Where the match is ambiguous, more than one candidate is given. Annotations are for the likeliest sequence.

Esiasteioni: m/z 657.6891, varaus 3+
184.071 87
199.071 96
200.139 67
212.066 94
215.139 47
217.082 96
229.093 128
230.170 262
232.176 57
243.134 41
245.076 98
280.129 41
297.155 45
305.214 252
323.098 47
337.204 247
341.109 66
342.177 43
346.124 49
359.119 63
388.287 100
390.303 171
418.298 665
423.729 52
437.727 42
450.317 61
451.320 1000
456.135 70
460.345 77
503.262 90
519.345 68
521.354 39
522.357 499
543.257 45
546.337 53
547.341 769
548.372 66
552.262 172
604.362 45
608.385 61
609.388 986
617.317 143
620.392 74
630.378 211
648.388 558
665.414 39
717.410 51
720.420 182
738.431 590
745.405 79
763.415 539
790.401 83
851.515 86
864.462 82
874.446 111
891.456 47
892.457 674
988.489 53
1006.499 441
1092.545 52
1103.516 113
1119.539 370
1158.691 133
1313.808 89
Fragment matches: y1 at 451.320 | y2 at 522.357 | y3 at 609.388 | y4 at 738.431 | y5 at 851.515 | b1 at 418.298 | b2 at 547.341 | b3 at 648.388 | b4 at 763.415 | b5 at 892.457 | b6 at 1006.499 | y4-H2O at 720.420 | b3-H2O at 630.378 | b4-H2O at 745.405 | b5-H2O at 874.446 | b6-H2O at 988.489 | b7-NH3 at 1103.516 | a1 at 390.303 | a2 at 519.345 | a3 at 620.392 | a5 at 864.462 | TN(deam)-H2O internal at 199.071 | LE-CO internal at 215.139 | TN(deam) internal at 217.082 | NN internal at 229.093 | LE internal at 243.134 | N(deam)E internal at 245.076 | N(deam)EN-H2O internal at 341.109 | NNL internal at 342.177 | ETN(deam) internal at 346.124 | N(deam)EN internal at 359.119 | cleaved tag at 305.214
First choice: (tmtpro)-IETN(deam)ENNLESAK(tmtpro)
Estimated confidence: 0.99
Modifications: a TMTpro tag on the N-terminus, deamidation on N4 and a TMTpro tag on K12
Formula: C71[13C]14H141N17[15N]4O31
Calculated mass: 1970.0453 Da
Bonds covered: 11 of 11
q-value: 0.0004
Source protein: Cytoskeleton-associated protein 4 (Ckap4, Q8BMK4)
Location: 540-551
Species: Mus musculus
Precursor neutral mass: 1970.045 Da

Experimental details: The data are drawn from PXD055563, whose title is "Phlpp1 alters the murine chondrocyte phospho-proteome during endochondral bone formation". The sample under study is from Mus musculus. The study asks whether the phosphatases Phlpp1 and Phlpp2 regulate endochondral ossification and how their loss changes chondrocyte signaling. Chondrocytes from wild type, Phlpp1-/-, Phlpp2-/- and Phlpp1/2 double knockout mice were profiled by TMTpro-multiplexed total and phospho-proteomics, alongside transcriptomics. Conditions of this sample: material: chondrocytes; extract: total protein (unenriched); fraction: 04. Protease: trypsin. Acquisition was done on Orbitrap Fusion Lumos.